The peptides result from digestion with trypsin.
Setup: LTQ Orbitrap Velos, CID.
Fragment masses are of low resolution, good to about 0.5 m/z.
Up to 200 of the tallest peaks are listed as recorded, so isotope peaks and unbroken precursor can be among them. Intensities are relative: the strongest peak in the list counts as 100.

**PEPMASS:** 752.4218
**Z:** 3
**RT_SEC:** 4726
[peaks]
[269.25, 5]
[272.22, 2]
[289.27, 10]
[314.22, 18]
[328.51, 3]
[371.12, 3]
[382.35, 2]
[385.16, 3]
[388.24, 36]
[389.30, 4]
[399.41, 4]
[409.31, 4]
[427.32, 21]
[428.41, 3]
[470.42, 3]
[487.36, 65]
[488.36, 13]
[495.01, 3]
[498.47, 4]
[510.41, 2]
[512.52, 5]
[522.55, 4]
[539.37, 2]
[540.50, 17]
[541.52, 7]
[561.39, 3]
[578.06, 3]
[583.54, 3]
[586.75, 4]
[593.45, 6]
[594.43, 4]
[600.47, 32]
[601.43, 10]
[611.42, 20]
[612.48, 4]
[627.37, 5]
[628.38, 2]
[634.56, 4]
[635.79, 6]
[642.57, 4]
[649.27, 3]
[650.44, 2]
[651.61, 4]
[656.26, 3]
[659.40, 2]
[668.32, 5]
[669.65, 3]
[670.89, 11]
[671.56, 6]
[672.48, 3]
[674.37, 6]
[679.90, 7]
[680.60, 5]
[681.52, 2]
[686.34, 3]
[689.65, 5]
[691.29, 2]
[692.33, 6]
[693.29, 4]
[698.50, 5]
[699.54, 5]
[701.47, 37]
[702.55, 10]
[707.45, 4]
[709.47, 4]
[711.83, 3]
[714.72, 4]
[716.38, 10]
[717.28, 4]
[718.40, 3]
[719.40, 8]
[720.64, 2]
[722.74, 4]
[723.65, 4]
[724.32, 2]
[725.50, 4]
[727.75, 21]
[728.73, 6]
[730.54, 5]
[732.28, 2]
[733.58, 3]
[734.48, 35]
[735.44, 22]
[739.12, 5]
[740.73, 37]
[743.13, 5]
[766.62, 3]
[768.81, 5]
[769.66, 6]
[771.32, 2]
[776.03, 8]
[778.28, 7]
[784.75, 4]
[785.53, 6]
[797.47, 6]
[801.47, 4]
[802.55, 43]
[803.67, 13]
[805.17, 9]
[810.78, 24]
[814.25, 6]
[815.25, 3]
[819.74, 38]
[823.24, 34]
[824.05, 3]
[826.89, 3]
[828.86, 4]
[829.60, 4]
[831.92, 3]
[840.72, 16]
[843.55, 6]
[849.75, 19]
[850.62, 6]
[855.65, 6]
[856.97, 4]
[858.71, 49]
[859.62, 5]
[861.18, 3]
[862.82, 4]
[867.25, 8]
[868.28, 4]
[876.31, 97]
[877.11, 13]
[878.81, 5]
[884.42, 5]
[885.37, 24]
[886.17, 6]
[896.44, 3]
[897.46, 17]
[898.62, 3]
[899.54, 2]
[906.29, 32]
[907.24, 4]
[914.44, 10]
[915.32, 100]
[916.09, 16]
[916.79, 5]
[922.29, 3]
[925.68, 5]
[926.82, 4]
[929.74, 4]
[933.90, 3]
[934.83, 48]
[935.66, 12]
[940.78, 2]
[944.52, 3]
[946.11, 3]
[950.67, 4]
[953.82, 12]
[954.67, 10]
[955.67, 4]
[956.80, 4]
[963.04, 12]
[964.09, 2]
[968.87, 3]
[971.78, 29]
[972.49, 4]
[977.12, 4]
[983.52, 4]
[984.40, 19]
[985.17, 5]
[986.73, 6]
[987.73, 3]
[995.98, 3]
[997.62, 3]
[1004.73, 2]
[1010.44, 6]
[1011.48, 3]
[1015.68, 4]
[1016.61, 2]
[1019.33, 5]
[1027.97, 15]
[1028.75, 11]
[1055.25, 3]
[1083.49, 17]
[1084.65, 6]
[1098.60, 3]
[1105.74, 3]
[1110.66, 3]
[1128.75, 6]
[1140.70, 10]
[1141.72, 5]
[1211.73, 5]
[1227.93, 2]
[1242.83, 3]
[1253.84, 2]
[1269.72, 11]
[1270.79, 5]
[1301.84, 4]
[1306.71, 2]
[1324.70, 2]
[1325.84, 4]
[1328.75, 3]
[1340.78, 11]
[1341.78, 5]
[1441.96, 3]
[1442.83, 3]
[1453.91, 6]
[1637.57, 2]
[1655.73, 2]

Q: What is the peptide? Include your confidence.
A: {"SLLIIAEDVEGEALTTLVVNR": "99%"}

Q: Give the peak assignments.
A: 289.27 -> y2; 314.22 -> b3; 388.24 -> y3; 389.30 -> y3 M+1; 427.32 -> b4; 428.41 -> b4 M+1; 487.36 -> y4; 488.36 -> y4 M+1; 540.50 -> b5; 541.52 -> b5 M+1; 593.45 -> b6-H2O; 600.47 -> y5; 601.43 -> y5 M+1; 611.42 -> b6; 612.48 -> b6 M+1; 670.89 -> b13 2+; 701.47 -> y6; 702.55 -> y6 M+1; 727.75 -> b14 2+; 802.55 -> y7; 803.67 -> y7 M+1; 819.74 -> b16-H2O 2+; 823.24 -> y15 2+; 858.71 -> y16 2+; 876.31 -> b17-H2O 2+; 885.37 -> b17 2+; 915.32 -> y17 2+; 934.83 -> b18 2+; 971.78 -> y18 2+; 984.40 -> b19 2+; 986.73 -> y9; 987.73 -> y9 M+1; 1027.97 -> y19 2+; 1083.49 -> b10; 1140.70 -> b11; 1141.72 -> b11 M+1; 1269.72 -> b12; 1270.79 -> b12 M+1; 1340.78 -> b13; 1341.78 -> b13 M+1; 1453.91 -> b14

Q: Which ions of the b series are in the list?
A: b3, b4, b5, b6, b10, b11, b12, b13, b14, b17, b18 and b19.

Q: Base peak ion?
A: The ion y17 2+ gives the peak at m/z 915.32; it corresponds to the last 17 residues (IAEDVEGEALTTLVVNR), charge 2+.